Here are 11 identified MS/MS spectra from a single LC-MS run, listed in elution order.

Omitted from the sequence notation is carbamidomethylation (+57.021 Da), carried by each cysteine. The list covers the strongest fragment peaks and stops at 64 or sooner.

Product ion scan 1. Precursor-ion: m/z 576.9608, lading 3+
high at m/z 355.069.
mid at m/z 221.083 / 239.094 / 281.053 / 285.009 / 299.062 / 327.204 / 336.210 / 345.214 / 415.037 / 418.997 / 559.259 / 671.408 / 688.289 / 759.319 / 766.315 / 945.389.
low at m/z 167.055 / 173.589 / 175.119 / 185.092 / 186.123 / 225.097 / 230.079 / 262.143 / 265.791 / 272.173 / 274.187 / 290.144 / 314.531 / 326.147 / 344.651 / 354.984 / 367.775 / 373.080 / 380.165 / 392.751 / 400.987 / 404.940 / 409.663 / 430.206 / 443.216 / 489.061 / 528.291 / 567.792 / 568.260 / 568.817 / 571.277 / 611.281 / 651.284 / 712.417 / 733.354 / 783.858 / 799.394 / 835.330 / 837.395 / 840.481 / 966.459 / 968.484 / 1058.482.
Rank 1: RSADEEAADLPTKPTK (0.90)
Mods: none | Theoretical neutral mass: 1727.8690 Da | Precursor error: -4.9 ppm | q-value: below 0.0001
Interpreted peaks: 345.214 y3; 671.408 y6; 336.210 y6²⁺; 392.751 y7²⁺; 430.206 b4; 688.289 b6; 344.651 b6²⁺; 759.319 b7; 380.165 b7²⁺; 945.389 b9; 1058.482 b10; 327.204 y3-H2O; 571.277 precursor-NH3³⁺

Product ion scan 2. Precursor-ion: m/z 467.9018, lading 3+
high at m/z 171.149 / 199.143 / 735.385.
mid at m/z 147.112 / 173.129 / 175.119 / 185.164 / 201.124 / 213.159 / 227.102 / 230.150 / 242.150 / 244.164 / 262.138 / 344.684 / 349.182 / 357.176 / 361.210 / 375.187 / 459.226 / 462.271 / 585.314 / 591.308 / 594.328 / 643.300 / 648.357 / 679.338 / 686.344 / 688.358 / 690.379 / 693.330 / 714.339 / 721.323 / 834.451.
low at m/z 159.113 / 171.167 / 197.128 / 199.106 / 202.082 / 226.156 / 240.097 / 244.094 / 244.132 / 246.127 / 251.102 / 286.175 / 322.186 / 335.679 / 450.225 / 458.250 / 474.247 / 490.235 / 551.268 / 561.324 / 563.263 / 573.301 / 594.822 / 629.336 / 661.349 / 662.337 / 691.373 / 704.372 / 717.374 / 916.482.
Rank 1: KVGDAGDAPELSSR (0.90)
Mods: none | Theoretical neutral mass: 1400.6896 Da | Precursor error: -4.3 ppm | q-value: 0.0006
Interpreted peaks: 175.119 y1; 349.182 y3; 462.271 y4; 591.308 y5; 688.358 y6; 344.684 y6²⁺; 643.300 b7; 714.339 b8; 573.301 y5-H2O; 335.679 y6-H2O²⁺; 686.344 a8
Probably mixed in: VVSSSIVDK/2 at m/z 467.27, with 147.112 y1; 199.143 b2; 262.138 y2; 286.175 b3; 361.210 y3; 561.324 y5; 648.357 y6; 735.385 y7; 834.451 y8

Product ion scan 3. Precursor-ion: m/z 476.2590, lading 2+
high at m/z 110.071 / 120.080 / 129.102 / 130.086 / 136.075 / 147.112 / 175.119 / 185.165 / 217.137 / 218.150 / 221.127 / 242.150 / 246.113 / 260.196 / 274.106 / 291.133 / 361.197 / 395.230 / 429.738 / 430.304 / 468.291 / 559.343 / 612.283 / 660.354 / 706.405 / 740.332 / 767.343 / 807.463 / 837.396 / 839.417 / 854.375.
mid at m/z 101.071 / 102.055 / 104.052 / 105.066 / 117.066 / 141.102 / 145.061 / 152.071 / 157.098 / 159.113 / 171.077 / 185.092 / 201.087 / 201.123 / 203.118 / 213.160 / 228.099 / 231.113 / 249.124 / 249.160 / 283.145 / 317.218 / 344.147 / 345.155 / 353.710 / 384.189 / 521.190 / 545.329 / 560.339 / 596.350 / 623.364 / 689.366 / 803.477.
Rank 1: GSTFEAVLK (0.99)
Mods: none | Theoretical neutral mass: 950.5073 Da | Precursor error: -4.0 ppm | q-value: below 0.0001 | Protein's organism: Cricetulus griseus
Interpreted peaks: 147.112 y1; 260.196 y2; 430.304 y4; 559.343 y5; 706.405 y6; 353.710 y6²⁺; 807.463 y7; 145.061 b2; 246.113 b3; 129.102 y1-H2O; 130.086 y1-NH3; 395.230 y7-H2O²⁺; 228.099 b3-H2O; 117.066 a2; 102.055 E immonium; 120.080 F immonium

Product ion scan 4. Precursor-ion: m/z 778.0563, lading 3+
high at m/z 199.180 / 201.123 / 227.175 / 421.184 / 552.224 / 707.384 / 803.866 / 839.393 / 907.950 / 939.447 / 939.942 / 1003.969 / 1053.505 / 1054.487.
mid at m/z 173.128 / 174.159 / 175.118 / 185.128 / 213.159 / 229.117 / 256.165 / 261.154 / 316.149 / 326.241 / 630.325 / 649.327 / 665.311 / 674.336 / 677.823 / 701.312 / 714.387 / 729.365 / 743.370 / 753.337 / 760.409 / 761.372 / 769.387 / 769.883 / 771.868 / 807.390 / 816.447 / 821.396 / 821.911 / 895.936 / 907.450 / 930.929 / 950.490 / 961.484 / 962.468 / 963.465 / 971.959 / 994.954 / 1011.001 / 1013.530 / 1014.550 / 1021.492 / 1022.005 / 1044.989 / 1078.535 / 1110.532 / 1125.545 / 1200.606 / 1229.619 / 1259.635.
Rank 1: LLVESLATM(ox)ETDNRPELQEK (0.90)
Mods: oxidation on M9 | Theoretical neutral mass: 2331.1628 Da | Precursor error: -6.7 ppm | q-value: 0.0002 | Protein's organism: Cricetulus griseus
Interpreted peaks: 1013.530 y8; 1229.619 y10; 753.337 y12²⁺; 803.866 y13²⁺; 839.393 y14²⁺; 895.936 y15²⁺; 939.447 y16²⁺; 1003.969 y17²⁺; 1053.505 y18²⁺; 227.175 b2; 326.241 b3; 1110.532 y9-H2O; 771.868 y13-CH4SO²⁺; 807.390 y14-CH4SO²⁺; 907.450 y16-CH4SO²⁺; 930.929 y16-NH3²⁺; 994.954 y17-H2O²⁺; 1044.989 y18-NH3²⁺; 199.180 a2; 173.128 internal SL-CO; 185.128 internal LA; 201.123 internal SL; 213.159 internal LV; 229.117 internal VE; 316.149 internal VES; 907.950 y16-CH4SO²⁺ iso1; 939.942 y16²⁺ iso1

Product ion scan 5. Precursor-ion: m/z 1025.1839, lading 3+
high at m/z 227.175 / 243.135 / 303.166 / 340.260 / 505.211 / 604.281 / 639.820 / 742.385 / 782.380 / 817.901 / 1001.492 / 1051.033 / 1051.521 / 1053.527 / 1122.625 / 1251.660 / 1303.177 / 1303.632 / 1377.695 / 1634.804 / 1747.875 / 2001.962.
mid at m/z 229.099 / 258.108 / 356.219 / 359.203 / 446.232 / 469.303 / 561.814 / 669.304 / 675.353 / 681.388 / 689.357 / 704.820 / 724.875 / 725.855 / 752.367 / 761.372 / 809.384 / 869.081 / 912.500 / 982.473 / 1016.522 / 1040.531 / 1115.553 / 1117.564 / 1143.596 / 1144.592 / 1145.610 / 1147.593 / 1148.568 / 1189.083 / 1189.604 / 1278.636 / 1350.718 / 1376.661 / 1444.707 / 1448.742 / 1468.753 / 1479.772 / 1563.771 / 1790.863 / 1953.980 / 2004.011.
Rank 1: LLLEPMFEVPNSDIVCVEVDKDVVEGK (0.90)
Mods: only the fixed ones | Theoretical neutral mass: 3072.5399 Da | Precursor error: -3.3 ppm | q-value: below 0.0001
Interpreted peaks: 1117.564 y10; 1376.661 y12; 1790.863 y16; 2001.962 y18; 1001.492 y18²⁺; 1051.033 y19²⁺; 1115.553 y20²⁺; 1189.083 y21²⁺; 227.175 b2; 340.260 b3; 469.303 b4; 356.219 internal LLE; 505.211 internal EPMF; 604.281 internal PMFEV

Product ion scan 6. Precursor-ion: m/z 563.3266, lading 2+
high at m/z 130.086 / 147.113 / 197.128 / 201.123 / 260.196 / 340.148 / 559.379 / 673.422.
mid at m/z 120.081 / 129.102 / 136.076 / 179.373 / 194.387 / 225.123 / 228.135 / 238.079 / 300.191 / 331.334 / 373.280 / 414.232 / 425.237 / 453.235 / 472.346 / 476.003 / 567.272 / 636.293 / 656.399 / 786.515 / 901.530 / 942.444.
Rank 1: (pyro)-QLDLNSVLLK (0.99)
Mods: cyclisation to pyroglutamate on the N-terminus | Theoretical neutral mass: 1124.6441 Da | Precursor error: -4.9 ppm | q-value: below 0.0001
Interpreted peaks: 147.113 y1; 260.196 y2; 373.280 y3; 472.346 y4; 559.379 y5; 673.422 y6; 786.515 y7; 901.530 y8; 225.123 b2; 340.148 b3; 453.235 b4; 567.272 b5; 129.102 y1-H2O; 130.086 y1-NH3; 656.399 y6-NH3; 636.293 b6-H2O; 197.128 a2; 425.237 a4; 228.135 internal LN; 300.191 internal SVL; 414.232 internal LNSV

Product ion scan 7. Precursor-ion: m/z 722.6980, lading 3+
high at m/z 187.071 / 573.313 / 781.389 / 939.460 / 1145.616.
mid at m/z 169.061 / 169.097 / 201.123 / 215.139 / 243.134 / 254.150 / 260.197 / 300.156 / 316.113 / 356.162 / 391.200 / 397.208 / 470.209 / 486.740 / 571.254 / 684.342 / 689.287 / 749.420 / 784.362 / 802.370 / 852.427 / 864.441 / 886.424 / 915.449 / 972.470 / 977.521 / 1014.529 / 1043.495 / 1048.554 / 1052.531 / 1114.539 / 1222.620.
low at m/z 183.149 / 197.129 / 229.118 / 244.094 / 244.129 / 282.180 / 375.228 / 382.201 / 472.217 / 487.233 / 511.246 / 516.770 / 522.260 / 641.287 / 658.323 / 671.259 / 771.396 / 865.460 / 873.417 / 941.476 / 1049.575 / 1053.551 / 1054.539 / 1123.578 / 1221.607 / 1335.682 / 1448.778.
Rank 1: ELMGEEILGAALSAPLTCYK (0.99)
Mods: only the fixed ones | Theoretical neutral mass: 2165.0748 Da | Precursor error: -1.2 ppm | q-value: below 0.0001
Interpreted peaks: 470.209 y3; 571.254 y4; 684.342 y5; 781.389 y6; 391.200 y6²⁺; 852.427 y7; 939.460 y8; 1052.531 y9; 1123.578 y10; 243.134 b2; 689.287 b6; 802.370 b7; 915.449 b8; 972.470 b9; 1043.495 b10; 1114.539 b11; 382.201 y6-H2O²⁺; 356.162 b3-H2O; 671.259 b6-H2O; 784.362 b7-H2O; 215.139 a2; 282.180 internal APL; 316.113 internal GEE

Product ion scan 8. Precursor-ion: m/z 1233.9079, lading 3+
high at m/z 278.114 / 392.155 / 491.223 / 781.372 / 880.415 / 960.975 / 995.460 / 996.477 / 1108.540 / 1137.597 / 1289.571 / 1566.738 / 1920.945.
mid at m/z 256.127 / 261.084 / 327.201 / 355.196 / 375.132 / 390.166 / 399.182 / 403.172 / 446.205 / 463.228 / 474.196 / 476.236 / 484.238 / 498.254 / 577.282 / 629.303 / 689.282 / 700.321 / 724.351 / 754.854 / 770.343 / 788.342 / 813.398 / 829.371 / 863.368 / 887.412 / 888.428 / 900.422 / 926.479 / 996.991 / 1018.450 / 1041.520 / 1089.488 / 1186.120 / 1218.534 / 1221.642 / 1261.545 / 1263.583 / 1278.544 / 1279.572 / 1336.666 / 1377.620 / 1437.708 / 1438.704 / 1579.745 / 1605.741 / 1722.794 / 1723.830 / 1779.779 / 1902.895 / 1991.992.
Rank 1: NYNVPYEPDSVVMAEAPTGVETDLIDVGFTDDVK (0.99)
Mods: none | Theoretical neutral mass: 3698.7186 Da | Precursor error: -4.5 ppm | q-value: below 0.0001 | Protein's organism: Cricetulus griseus
Interpreted peaks: 476.236 y4; 577.282 y5; 724.351 y6; 781.372 y7; 995.460 y9; 1108.540 y10; 1221.642 y11; 1336.666 y12; 1437.708 y13; 1566.738 y14; 1920.945 y18; 960.975 y18²⁺; 1991.992 y19; 996.477 y19²⁺; 278.114 b2; 392.155 b3; 491.223 b4; 1278.544 b11; 1377.620 b12; 1779.779 b16; 261.084 b2-NH3; 375.132 b3-NH3; 474.196 b4-NH3; 863.368 b7-NH3; 1261.545 b11-NH3; 463.228 a4; 256.127 internal PTG; 355.196 internal PTGV; 390.166 internal PYE; 484.238 internal PTGVE; 498.254 internal PDSVV; 1438.704 y13 iso1

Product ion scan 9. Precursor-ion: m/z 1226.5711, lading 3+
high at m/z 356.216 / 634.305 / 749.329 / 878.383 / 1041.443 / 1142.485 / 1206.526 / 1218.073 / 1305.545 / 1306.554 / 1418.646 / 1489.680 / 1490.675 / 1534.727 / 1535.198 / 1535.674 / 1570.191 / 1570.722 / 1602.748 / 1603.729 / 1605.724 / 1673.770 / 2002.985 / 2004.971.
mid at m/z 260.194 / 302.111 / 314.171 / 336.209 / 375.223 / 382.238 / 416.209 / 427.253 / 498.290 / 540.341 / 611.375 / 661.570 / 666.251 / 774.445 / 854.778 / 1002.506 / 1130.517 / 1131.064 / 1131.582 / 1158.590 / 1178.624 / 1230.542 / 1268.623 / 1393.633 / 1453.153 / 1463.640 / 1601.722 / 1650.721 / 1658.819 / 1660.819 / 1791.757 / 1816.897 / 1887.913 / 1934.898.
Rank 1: LELLAAYEEVIREESAADWALYTYEDGSDDLK (0.90)
Mods: none | Theoretical neutral mass: 3676.7308 Da | Precursor error: -10.7 ppm | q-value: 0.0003 | Protein's organism: Cricetulus griseus
Interpreted peaks: 260.194 y2; 375.223 y3; 634.305 y6; 749.329 y7; 878.383 y8; 1041.443 y9; 1142.485 y10; 1305.545 y11; 1418.646 y12; 1489.680 y13; 356.216 b3; 540.341 b5; 611.375 b6; 774.445 b7; 1131.582 b10; 1816.897 b16; 2002.985 b18; 1268.623 b22²⁺; 302.111 internal DW; 427.253 internal ELLA; 1306.554 y11 iso1; 1490.675 y13 iso1

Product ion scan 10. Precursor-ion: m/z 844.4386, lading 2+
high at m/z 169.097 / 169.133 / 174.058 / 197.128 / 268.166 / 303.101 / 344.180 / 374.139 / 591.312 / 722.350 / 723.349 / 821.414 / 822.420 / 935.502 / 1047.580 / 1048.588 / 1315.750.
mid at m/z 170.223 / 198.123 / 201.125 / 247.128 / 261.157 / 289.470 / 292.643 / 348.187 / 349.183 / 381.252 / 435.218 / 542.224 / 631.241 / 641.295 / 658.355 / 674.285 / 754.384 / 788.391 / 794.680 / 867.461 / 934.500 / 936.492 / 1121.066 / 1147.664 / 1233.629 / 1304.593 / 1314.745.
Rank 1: (ac)-MEAPAVLLVMGVSGSGK (0.99)
Mods: acetylation on the N-terminus | Theoretical neutral mass: 1686.8685 Da | Precursor error: -3.4 ppm | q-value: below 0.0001 | Protein's organism: Cricetulus griseus
Interpreted peaks: 348.187 y4; 435.218 y5; 591.312 y7; 722.350 y8; 821.414 y9; 934.500 y10; 1047.580 y11; 1314.745 y14; 174.058 b1; 303.101 b2; 374.139 b3; 542.224 b5; 641.295 b6; 754.384 b7; 867.461 b8; 268.166 internal PAV

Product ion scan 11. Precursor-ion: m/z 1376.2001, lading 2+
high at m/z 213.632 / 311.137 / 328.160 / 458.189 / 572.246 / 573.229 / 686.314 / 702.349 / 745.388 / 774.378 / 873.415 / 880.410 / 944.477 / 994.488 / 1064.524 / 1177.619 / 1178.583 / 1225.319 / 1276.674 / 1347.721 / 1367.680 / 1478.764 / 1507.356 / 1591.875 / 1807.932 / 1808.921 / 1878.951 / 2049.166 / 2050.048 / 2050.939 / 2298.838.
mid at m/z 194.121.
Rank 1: QAQFDIAVASEIMAVLALTDSLADMK (0.90)
Mods: none | Theoretical neutral mass: 2750.3871 Da | Precursor error: -0.5 ppm | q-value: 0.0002 | Protein's organism: Cricetulus griseus
Interpreted peaks: 880.410 y8; 1064.524 y10; 1177.619 y11; 1276.674 y12; 1347.721 y13; 1478.764 y14; 1591.875 y15; 1807.932 y17; 1878.951 y18; 328.160 b3; 774.378 b7; 944.477 b9; 311.137 b3-NH3; 572.246 b5-H2O; 573.229 b5-NH3; 686.314 b6-NH3; 1367.680 precursor-NH3²⁺; 1808.921 y17 iso1

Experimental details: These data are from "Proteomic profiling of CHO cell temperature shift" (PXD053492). Source organism: Cricetulus griseus. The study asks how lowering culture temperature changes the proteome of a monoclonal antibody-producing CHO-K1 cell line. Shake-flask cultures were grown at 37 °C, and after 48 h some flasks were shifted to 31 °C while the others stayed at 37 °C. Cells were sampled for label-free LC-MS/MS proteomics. The proteins had been digested by trypsin. Instrument = Orbitrap Eclipse; fragmentation = HCD.